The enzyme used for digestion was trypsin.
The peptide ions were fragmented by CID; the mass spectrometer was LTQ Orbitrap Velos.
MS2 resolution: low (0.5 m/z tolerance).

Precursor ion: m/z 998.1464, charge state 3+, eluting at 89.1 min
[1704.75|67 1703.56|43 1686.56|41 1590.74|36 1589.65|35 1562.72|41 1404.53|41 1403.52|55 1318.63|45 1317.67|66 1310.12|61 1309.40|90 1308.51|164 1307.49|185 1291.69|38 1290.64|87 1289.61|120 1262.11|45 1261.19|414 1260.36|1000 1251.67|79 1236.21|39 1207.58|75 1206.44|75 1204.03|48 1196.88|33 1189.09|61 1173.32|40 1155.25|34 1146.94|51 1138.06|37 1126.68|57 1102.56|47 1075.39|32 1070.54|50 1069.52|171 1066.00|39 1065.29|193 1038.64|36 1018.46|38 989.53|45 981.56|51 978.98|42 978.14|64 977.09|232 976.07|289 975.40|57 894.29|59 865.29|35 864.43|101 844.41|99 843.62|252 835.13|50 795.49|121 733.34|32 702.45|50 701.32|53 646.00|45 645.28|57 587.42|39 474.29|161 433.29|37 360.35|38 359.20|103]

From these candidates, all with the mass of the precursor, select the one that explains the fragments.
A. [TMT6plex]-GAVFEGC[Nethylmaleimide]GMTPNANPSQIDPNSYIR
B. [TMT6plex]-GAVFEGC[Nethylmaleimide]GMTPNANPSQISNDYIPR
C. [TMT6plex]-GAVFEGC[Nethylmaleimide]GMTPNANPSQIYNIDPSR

C, i.e. [TMT6plex]-GAVFEGC[Nethylmaleimide]GMTPNANPSQIYNIDPSR.

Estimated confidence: almost certain, 99%
Peak labels: y3 at 359.20 | y4 at 474.29 | y5 at 587.42 | y6 at 701.32 | b5 at 733.34 | y15(2+) or b14-H2O(2+) at 843.62 | y7 at 864.43 | y7 13C at 865.29 | b7 at 1018.46 | b18(2+) at 1065.29 | b8 at 1075.39 | b9 at 1206.44 | b21(2+) at 1260.36 | y11 at 1289.61 | y11 13C at 1290.64 | b10 at 1307.49 | b10 13C at 1308.51 | b22(2+) at 1317.67 | y12 at 1403.52 | b13 at 1589.65 | b13 13C at 1590.74 | b14 at 1703.56